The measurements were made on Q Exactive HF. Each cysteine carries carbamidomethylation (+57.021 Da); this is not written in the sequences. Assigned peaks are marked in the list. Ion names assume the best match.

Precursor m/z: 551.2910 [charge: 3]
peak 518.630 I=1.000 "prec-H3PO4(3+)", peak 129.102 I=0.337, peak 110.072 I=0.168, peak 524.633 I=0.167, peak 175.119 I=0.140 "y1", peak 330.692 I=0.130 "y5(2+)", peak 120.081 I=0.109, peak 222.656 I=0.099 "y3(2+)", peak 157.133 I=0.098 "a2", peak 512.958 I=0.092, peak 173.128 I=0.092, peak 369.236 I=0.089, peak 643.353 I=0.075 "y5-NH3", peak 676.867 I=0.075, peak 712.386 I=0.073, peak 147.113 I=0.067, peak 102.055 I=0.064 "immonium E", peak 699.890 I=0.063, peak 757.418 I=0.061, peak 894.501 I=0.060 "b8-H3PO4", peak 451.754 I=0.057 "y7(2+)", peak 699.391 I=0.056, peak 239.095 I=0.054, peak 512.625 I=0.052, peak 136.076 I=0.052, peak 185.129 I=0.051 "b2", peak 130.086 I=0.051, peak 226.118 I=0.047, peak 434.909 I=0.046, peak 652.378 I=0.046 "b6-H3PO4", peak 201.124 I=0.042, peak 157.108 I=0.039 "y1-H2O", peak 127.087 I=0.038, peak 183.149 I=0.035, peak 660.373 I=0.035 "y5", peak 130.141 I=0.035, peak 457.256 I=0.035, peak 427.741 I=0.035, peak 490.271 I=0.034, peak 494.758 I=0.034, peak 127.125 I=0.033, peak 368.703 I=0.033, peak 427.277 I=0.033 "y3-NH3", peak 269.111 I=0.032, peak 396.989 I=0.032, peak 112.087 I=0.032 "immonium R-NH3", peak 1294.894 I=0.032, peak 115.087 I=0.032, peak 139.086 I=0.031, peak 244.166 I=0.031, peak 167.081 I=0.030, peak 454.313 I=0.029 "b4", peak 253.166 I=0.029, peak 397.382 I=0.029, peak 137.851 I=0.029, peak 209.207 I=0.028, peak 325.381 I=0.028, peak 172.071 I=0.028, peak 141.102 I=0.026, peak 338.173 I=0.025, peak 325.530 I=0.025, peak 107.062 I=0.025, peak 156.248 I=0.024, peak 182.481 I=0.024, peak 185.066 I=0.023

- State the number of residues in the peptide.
  It has 13 residues.

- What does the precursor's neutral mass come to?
  The m/z less the proton mass (1.00728), all multiplied by 3, is 1650.851 Da.

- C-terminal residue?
  That is arginine (R).

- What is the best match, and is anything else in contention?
  LAIRES[Phospho]IESEIRR
Assignment confidence: secure, 99%
Close rivals: none in contention

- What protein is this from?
  Transitional endoplasmic reticulum ATPase (VCP, P55072), residues 697 to 709.

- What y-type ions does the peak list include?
  y1, y3, y5 and y7.

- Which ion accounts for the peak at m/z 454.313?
  m/z 454.313 corresponds to b4, i.e. the first 4 residues (LAIR), charge 1+.

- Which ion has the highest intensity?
  mz=518.630; ion=prec-H3PO4(3+); description=the whole peptide after loss of phosphoric acid